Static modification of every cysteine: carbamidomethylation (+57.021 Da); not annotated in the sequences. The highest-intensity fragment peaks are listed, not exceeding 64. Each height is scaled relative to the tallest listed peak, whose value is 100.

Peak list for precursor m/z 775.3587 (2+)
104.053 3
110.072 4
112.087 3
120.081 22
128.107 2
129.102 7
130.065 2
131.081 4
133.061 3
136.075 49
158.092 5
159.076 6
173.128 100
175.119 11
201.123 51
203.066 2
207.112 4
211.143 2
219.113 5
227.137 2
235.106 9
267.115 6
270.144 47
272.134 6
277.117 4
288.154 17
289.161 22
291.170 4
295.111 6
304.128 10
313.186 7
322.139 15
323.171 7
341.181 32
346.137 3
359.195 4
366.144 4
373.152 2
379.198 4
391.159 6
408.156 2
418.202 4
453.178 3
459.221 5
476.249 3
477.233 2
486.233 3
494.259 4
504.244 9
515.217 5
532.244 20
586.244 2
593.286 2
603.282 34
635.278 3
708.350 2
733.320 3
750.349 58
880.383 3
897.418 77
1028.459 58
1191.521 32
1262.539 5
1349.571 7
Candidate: SLSAYMFFANENR, 0.99
Molecular formula: C69H100N18O21S; Monoisotopic mass: 1548.7031 Da; Precursor error: -0.2 ppm; Intensity explained: 88%; Cleavages seen: 11 of 12; Precursor neutral mass: 1548.703 Da; Order not shown by the fragments: S1-L2
Ion assignments: 173.128 a2, 897.418 y7, 1028.459 y8, 750.349 y6, 201.123 b2, 136.075 imm. Y, 270.144 b3-H2O, 603.282 y5, 1191.521 y9, 341.181 b4-H2O, 120.081 imm. F, 289.161 y2, 532.244 y4, 288.154 b3, 322.139 int. SAY, 175.119 y1, 304.128 int. SAY-H2O, 504.244 b5-H2O, 235.106 int. AY, 267.115 int. YM-CO, 272.134 y2-NH3, 159.076 int. SA, 295.111 int. YM, 219.113 int. FA, 515.217 y4-NH3, 158.092 y1-NH3, 131.081 int. SA-CO, 207.112 int. AY-CO, 418.202 y3, 366.144 int. AYM, 359.195 b4, 880.383 y7-NH3, 733.320 y6-NH3, 453.178 int. SAYM, 104.053 imm. M, 635.278 b6-H2O, 112.087 imm. R-NH3

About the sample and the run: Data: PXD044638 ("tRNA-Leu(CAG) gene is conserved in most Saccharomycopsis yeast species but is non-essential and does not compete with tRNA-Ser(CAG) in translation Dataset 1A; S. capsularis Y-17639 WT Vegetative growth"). The biological material was derived from Saccharomycopsis capsularis. Cells scraped from plates, lysed and digested with LysC/trypsin using Preomics iST kit, with or without iST column fractionation; C18 nanoLC (60 or 180 min gradient) on Q Exactive, data-dependent top-12 HCD. Peptides were produced with trypsin as the protease. For these measurements the instrument was Q Exactive. Processing: isotope clusters collapsed and converted to charge 1; other peaks left as measured.